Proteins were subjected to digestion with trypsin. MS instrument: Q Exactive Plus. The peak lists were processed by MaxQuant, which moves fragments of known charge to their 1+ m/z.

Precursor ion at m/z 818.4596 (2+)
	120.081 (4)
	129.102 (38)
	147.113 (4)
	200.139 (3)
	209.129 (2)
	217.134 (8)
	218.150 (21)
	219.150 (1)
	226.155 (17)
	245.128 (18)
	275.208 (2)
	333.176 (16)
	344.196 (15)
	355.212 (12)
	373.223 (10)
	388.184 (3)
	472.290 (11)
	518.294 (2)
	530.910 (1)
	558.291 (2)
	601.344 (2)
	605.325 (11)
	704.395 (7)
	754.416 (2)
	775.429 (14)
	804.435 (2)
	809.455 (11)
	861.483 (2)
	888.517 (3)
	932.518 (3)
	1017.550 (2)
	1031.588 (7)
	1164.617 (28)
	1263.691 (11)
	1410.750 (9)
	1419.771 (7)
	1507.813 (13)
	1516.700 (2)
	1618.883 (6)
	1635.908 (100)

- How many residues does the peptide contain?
  15 residues in total.

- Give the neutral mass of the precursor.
  That works out to 1634.905 Da: (m/z − 1.00728) × 2.

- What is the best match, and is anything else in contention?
  KPFVFELAVSGKDAK (prob. 99%)

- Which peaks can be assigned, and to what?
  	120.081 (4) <immonium F>
	129.102 (38) <y1-18>
	147.113 (4) <y1>
	200.139 (3) <y2-18>
	209.129 (2) <b2-17>
	217.134 (8) <internal PF-28>
	218.150 (21) <y2>
	219.150 (1) <n/a>
	226.155 (17) <b2>
	245.128 (18) <internal PF>
	275.208 (2) <n/a>
	333.176 (16) <y3>
	344.196 (15) <internal PFV>
	355.212 (12) <b3-18>
	373.223 (10) <b3>
	388.184 (3) <internal SGKD>
	472.290 (11) <b4>
	518.294 (2) <y5>
	530.910 (1) <n/a>
	558.291 (2) <n/a>
	601.344 (2) <b5-18>
	605.325 (11) <y6>
	704.395 (7) <y7>
	754.416 (2) <y14(2+)>
	775.429 (14) <y8>
	804.435 (2) <n/a>
	809.455 (11) <precursor-18(2+)>
	861.483 (2) <b7>
	888.517 (3) <y9>
	932.518 (3) <b8>
	1017.550 (2) <y10>
	1031.588 (7) <b9>
	1164.617 (28) <y11>
	1263.691 (11) <y12>
	1410.750 (9) <y13>
	1419.771 (7) <n/a>
	1507.813 (13) <y14>
	1516.700 (2) <n/a>
	1618.883 (6) <n/a>
	1635.908 (100) <precursor>

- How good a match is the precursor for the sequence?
  +0.9 ppm, based on a calculated m/z of 818.4589.

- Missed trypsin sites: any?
  1, C-terminal to K12.